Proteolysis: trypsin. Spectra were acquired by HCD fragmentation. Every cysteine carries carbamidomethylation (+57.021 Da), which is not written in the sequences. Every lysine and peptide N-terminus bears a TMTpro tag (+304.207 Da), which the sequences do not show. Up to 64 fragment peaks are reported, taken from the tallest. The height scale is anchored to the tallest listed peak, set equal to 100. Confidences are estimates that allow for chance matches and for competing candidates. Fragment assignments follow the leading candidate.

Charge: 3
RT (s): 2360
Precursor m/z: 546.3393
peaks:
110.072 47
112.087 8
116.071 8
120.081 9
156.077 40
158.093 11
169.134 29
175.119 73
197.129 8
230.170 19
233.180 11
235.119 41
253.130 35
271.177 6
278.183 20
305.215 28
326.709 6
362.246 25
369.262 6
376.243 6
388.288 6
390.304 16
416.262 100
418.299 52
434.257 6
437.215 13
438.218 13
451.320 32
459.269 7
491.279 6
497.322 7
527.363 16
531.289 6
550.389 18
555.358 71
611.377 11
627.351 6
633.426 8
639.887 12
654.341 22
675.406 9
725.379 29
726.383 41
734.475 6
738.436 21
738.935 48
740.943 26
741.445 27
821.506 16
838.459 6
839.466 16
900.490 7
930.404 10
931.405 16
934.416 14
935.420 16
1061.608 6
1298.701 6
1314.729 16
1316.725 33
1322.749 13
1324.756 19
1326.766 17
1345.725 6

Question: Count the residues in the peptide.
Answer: Length: 9 residues.

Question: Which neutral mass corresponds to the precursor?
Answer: 1635.996 Da; that is (m/z − 1.00728) times 3.

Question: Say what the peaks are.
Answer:
* 175.119 = y1+
* 416.262 = y4+
* 531.289 = y5+
* 900.490 = y8+
* 369.262 = b1++
* 497.322 = b3++
* 611.377 = b5++
* 639.887 = b6++
* 675.406 = b7++
* 158.093 = y1-NH3+
* 271.177 = y2-NH3+
* 627.351 = y6-NH3+
* 112.087 = R-NH3 immonium
* 305.215 = tag ion

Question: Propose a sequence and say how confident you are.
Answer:
- KQQLDGALR (99%)